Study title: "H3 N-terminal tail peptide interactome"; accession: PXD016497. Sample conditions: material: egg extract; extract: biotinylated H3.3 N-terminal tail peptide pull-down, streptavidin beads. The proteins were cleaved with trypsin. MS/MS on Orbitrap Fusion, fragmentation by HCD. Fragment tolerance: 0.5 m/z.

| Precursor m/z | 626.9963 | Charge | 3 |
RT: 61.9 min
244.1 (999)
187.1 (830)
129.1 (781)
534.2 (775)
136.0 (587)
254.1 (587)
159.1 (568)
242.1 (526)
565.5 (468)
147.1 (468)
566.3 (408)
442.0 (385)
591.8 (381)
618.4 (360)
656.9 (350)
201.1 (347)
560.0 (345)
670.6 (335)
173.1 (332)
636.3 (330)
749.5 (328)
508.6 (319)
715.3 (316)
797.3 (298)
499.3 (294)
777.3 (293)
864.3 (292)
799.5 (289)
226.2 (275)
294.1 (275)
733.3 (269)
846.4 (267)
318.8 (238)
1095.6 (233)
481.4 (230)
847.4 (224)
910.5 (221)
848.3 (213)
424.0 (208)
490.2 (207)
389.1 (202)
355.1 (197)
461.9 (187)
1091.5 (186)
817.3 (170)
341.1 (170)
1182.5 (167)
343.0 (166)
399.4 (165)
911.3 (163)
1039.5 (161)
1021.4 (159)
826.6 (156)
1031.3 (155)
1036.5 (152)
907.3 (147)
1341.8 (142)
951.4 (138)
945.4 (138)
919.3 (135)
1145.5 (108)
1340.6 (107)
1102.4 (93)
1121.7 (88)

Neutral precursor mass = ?
1877.967 Da; that is (m/z − 1.00728) times 3.

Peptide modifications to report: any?
Yes. Modification list: acetylation on the N-terminus.

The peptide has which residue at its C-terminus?
It is lysine (K).

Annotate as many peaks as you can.
147.1 y1, 173.1 y3²⁺, 499.3 y5, 636.3 y6, 318.8 y6²⁺, 749.5 y7, 951.4 y9, 1095.6 y11, 1182.5 y12, 591.8 y12²⁺, 1340.6 y14, 670.6 y14²⁺, 799.5 y17²⁺, 817.3 b18²⁺, 129.1 y1-H2O, 618.4 y6-H2O, 254.1 a3, 565.5 b13²⁺ or y18³⁺

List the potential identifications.
[+42.0106]-AAPGSLSASGSAMLHGPVVK
Confidence in the match: 0.99

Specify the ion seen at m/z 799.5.
m/z 799.5: y17²⁺, the last 17 residues (GSLSASGSAMLHGPVVK), charge 2+.